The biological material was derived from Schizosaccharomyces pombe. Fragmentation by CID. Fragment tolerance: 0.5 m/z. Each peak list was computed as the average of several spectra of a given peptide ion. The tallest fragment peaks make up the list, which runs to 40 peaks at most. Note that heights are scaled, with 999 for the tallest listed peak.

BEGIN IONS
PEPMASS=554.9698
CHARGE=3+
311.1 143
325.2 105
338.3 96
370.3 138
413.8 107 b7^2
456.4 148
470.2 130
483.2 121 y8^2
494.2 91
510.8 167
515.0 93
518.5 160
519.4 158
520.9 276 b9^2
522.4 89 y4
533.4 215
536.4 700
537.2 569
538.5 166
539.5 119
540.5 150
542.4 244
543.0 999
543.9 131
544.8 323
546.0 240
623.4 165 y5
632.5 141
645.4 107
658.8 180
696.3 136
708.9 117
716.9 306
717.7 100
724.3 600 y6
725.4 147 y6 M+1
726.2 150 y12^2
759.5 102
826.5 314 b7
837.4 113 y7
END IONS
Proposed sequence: VLDELQQITTEFVK
Confidence: strong, 90%
Molecular formula: C75H123N17O25
Monoisotopic mass: 1661.8876 Da
Intensity explained: 24%
Bond coverage: 6 of 13